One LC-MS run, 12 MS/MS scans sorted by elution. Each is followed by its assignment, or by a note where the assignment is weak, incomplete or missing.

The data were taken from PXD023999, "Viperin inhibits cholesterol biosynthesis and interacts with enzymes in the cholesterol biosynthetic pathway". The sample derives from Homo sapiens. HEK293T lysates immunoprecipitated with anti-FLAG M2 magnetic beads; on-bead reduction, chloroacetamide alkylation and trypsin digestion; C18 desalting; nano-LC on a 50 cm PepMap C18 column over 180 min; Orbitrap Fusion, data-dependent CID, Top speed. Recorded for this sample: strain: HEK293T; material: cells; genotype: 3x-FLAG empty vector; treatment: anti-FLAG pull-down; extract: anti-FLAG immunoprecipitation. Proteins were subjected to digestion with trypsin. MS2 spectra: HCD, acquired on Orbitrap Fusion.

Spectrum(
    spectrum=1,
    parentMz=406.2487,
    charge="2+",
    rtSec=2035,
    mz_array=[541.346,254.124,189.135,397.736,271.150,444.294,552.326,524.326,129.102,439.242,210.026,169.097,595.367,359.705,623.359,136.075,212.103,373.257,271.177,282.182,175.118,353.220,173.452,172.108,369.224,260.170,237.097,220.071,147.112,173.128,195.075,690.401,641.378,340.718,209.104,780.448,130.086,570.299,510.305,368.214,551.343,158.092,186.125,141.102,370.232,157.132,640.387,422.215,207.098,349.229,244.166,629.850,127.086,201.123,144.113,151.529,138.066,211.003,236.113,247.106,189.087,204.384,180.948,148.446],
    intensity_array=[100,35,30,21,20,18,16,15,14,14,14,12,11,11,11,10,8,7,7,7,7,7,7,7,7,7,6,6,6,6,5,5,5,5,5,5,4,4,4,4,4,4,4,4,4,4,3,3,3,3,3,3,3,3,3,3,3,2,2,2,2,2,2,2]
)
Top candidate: NRPAIAR[+14.0157]
Conf.: 0.90
Marked peaks: 189.135 y1, 260.170 y2, 373.257 y3, 444.294 y4, 541.346 y5, 271.177 y5++, 349.229 y6++, 271.150 b2, 439.242 b4, 552.326 b5, 623.359 b6, 172.108 y1-NH3, 524.326 y5-NH3, 340.718 y6-NH3++, 254.124 b2-NH3, 422.215 b4-NH3, 595.367 a6, 397.736 parent-NH3++, 141.102 PA-CO internal, 169.097 PA internal, 282.182 PAI internal, 353.220 PAIA internal

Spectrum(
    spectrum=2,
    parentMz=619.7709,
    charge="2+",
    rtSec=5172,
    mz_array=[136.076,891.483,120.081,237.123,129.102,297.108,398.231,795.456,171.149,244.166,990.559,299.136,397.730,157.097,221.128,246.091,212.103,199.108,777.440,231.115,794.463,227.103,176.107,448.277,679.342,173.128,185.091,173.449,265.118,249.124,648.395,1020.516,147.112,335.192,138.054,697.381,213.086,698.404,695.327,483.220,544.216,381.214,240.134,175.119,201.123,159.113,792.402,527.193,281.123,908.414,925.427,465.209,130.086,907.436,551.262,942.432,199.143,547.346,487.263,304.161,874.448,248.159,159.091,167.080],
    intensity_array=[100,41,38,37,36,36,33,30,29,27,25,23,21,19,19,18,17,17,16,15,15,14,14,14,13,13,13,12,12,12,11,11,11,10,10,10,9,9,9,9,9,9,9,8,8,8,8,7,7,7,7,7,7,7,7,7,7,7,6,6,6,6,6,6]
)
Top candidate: MNPNSPSITYD
Conf.: 0.45
Marked peaks: 297.108 y2, 695.327 y6, 246.091 b2, 544.216 b5, 942.432 b9, 527.193 b5-NH3, 136.076 immonium Y

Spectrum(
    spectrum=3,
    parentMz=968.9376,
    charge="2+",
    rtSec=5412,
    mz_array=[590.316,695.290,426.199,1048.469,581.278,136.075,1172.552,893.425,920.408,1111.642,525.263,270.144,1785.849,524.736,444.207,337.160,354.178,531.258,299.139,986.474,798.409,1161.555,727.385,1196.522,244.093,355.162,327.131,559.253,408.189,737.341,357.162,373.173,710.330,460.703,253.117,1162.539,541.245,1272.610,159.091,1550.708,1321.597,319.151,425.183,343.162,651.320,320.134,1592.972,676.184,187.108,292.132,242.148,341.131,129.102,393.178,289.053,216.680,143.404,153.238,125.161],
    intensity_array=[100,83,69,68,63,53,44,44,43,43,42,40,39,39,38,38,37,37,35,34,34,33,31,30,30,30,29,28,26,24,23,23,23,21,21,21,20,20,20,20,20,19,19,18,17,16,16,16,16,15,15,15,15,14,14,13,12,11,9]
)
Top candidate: HAQPTC[+57.0215]PGAQLC[+57.0215]TVYYA
Conf.: 0.99
Marked peaks: 253.117 y2, 337.160 b3, 695.290 b6, 425.183 b8++, 920.408 b9, 460.703 b9++, 1048.469 b10, 524.736 b10++, 1161.555 b11, 581.278 b11++, 1321.597 b12, 319.151 b3-H2O, 320.134 b3-NH3, 354.178 PGAQ internal, 136.075 immonium Y

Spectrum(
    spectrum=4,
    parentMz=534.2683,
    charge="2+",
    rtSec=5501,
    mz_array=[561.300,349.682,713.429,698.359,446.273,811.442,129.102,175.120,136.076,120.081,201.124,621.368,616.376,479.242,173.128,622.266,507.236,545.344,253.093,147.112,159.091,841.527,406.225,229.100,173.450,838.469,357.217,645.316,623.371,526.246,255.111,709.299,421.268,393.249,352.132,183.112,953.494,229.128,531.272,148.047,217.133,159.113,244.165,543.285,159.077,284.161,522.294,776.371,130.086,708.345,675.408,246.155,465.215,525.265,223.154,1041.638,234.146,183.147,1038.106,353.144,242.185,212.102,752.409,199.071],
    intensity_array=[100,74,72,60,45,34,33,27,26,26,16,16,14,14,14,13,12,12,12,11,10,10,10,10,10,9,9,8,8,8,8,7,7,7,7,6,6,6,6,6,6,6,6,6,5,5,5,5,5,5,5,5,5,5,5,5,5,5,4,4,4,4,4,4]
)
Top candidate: C[+39.9949]LLHDSIAR
Conf.: 0.75
Marked peaks: 175.120 y1, 246.155 y2, 446.273 y4, 561.300 y5, 698.359 y6, 349.682 y6++, 811.442 y7, 406.225 y7++, 507.236 b4, 622.266 b5, 709.299 b6, 229.128 y2-NH3, 543.285 y5-H2O, 229.100 a2, 479.242 a4, 525.265 parent-H2O++, 173.128 SI-CO internal, 183.112 SI-H2O internal, 201.124 SI internal, 253.093 HD internal

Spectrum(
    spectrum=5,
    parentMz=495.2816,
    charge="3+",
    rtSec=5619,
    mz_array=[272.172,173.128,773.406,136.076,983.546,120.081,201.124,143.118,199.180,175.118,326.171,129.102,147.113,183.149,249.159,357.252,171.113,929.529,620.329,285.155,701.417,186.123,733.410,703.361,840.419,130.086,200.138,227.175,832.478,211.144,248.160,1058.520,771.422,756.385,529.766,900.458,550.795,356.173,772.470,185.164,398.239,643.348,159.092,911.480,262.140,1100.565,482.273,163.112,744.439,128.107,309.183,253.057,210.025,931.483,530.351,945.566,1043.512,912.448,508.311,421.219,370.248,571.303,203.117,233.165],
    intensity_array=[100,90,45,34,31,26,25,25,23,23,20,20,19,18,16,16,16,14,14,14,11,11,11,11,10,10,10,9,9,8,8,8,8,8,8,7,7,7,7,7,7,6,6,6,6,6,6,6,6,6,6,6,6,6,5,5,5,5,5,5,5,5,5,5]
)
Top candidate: IGVLSLESLHASTR isolated at M+1
Conf.: 0.70
Marked peaks: 175.118 y1, 571.303 y5, 771.422 y7, 900.458 y8, 1100.565 y10, 550.795 y10++, 171.113 b2, 143.118 a2

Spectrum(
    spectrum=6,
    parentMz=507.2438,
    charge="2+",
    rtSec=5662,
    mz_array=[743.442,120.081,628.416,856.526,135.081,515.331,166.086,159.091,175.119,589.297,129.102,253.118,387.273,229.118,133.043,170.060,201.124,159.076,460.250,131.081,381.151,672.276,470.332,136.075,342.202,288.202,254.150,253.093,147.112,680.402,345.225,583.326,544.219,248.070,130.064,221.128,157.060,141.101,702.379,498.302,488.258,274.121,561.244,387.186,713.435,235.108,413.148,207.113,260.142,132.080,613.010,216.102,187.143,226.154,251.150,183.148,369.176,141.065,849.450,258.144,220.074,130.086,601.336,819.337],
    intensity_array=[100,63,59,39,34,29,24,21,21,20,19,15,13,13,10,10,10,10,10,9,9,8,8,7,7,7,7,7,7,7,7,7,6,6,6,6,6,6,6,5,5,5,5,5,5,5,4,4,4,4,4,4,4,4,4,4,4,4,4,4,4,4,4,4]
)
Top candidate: MKVELC[+57.0215]SF
Conf.: 0.80
Marked peaks: 166.086 y1, 253.118 y2, 413.148 y3, 260.142 b2, 488.258 b4, 601.336 b5, 235.108 y2-H2O, 583.326 b5-H2O, 120.081 immonium F, 133.043 immonium C(cam)

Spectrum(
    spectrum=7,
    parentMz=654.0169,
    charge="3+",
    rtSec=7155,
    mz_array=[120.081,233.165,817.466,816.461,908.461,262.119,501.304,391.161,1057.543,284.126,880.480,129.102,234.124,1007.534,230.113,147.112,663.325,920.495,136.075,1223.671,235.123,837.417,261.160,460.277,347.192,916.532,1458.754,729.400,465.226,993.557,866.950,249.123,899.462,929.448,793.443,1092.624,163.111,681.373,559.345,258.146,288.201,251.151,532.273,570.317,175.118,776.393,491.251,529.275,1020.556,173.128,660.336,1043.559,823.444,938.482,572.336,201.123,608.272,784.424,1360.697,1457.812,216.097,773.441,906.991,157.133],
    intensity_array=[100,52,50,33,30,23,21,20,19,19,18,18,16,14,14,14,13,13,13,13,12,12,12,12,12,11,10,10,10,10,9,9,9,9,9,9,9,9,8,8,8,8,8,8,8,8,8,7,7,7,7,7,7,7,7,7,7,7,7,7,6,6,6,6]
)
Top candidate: FLNQPHMVLSSFVLAEK
Conf.: 0.99
Marked peaks: 147.112 y1, 347.192 y3, 460.277 y4, 559.345 y5, 793.443 y7, 880.480 y8, 993.557 y9, 1092.624 y10, 1223.671 y11, 729.400 y13++, 906.991 y16++, 261.160 b2, 129.102 y1-H2O, 258.146 y2-H2O, 784.424 y14-H2O++, 532.273 b9-NH3++, 233.165 a2, 465.226 PHMV internal, 120.081 immonium F

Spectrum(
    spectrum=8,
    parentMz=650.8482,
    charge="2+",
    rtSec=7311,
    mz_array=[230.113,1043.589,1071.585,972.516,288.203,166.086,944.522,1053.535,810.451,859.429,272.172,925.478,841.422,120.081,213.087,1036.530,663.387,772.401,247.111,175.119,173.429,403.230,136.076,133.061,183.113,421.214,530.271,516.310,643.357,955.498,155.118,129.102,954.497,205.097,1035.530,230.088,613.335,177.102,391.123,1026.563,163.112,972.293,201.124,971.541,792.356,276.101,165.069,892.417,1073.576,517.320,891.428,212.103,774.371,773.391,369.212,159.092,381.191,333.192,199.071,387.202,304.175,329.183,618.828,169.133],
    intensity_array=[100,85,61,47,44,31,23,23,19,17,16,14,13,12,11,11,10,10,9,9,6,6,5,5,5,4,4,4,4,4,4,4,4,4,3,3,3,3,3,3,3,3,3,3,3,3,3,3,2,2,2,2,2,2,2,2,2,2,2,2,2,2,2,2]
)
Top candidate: RFPELESLVPN
Conf.: 0.99
Marked peaks: 133.061 y1, 230.113 y2, 329.183 y3, 304.175 b2, 530.271 b4, 643.357 b5, 772.401 b6, 859.429 b7, 972.516 b8, 1071.585 b9, 212.103 y2-H2O, 213.087 y2-NH3, 841.422 b7-H2O, 421.214 b7-H2O++, 954.497 b8-H2O, 955.498 b8-NH3, 944.522 a8, 1043.589 a9, 183.113 SL-H2O internal, 201.124 SL internal, 120.081 immonium F

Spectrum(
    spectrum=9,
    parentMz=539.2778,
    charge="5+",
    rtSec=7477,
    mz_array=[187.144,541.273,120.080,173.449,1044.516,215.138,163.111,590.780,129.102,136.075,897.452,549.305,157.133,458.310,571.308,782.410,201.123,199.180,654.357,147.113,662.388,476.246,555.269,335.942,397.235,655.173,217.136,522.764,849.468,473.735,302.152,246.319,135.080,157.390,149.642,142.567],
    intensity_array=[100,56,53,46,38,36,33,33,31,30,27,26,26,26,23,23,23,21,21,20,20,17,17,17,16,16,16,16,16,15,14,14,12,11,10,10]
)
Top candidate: TISAPHMHAYALELLFDQLHEGAK
Conf.: 0.90
Marked peaks: 147.113 y1, 541.273 y5, 654.357 y6, 782.410 y7, 897.452 y8, 1044.516 y9, 522.764 y9++, 215.138 b2, 473.735 b9++, 555.269 b10++, 590.780 b11++, 129.102 y1-H2O, 201.123 y2-NH3, 187.144 a2, 120.080 immonium F, 136.075 immonium Y

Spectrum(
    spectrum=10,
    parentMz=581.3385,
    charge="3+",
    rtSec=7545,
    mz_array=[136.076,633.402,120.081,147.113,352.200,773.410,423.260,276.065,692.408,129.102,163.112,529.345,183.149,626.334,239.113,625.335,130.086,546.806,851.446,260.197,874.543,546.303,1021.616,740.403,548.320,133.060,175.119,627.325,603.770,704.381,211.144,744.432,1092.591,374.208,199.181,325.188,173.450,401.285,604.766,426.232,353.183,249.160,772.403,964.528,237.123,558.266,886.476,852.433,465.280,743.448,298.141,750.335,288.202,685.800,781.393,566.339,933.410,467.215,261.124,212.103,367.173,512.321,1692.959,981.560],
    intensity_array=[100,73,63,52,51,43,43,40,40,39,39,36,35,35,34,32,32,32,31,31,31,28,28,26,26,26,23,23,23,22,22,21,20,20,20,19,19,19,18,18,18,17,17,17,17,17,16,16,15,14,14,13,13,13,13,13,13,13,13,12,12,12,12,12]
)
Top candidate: QGALLTHFLQPIYLK
Conf.: 0.99
Marked peaks: 147.113 y1, 260.197 y2, 423.260 y3, 633.402 y5, 874.543 y7, 1021.616 y8, 743.448 y12++, 981.560 b9, 129.102 y1-H2O, 130.086 y1-NH3, 744.432 y6-NH3, 239.113 b3-H2O, 352.200 b4-H2O, 353.183 b4-NH3, 465.280 b5-H2O, 566.339 b6-H2O, 704.381 b7-NH3, 851.446 b8-NH3, 426.232 b8-NH3++, 964.528 b9-NH3, 1092.591 b10-NH3, 546.303 b10-H2O++, 546.806 b10-NH3++, 183.149 PI-CO internal, 211.144 PI internal, 374.208 PIY internal, 120.081 immonium F, 136.076 immonium Y

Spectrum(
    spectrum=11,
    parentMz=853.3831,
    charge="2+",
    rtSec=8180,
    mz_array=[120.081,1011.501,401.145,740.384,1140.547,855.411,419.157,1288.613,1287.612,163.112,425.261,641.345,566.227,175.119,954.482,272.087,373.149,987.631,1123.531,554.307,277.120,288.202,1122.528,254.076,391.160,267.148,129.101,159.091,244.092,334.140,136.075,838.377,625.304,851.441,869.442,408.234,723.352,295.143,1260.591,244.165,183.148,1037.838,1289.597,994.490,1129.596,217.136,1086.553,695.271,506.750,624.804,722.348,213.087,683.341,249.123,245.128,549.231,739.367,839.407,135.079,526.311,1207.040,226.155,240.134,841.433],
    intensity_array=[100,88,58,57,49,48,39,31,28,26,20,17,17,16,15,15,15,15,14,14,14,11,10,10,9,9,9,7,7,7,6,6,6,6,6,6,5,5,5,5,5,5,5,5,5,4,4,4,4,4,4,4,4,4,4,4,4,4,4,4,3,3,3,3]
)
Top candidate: SN[-17.0265]SFFEGVDWEHIR
Conf.: 0.70
Marked peaks: 175.119 y1, 288.202 y2, 425.261 y3, 554.307 y4, 740.384 y5, 855.411 y6, 954.482 y7, 1011.501 y8, 1140.547 y9, 1287.612 y10, 272.087 b3, 419.157 b4, 566.227 b5, 695.271 b6, 408.234 y3-NH3, 723.352 y5-NH3, 838.377 y6-NH3, 994.490 y8-NH3, 1122.528 y9-H2O, 1123.531 y9-NH3, 254.076 b3-H2O, 401.145 b4-H2O, 244.092 a3, 391.160 a4, 249.123 FE-CO internal, 267.148 FF-CO internal, 277.120 FE internal, 295.143 FF internal, 334.140 FEG internal, 120.081 immonium F, 159.091 immonium W, 1288.613 y10 iso1

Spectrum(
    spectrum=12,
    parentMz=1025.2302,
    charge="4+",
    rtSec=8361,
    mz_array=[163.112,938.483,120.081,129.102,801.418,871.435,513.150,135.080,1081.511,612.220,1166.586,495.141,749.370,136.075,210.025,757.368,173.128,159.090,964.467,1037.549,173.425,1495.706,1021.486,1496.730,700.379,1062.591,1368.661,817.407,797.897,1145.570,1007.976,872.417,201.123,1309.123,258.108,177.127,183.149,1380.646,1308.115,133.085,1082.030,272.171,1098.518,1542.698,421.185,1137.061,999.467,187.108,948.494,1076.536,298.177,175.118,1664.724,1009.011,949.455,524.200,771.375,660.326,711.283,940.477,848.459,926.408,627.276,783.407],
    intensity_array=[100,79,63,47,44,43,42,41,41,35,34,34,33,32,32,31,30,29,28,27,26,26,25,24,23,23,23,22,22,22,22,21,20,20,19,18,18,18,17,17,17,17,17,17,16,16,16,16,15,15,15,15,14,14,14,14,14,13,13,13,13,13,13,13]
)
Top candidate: QEETAVLEEDSADWEKELQQELQEYEVVTESEKR isolated at M+1
Conf.: 0.60
Marked peaks: 175.118 y1, 749.370 y6, 848.459 y7, 1368.661 y11, 1496.730 y12, 258.108 b2, 771.375 b7, 136.075 immonium Y, 159.090 immonium W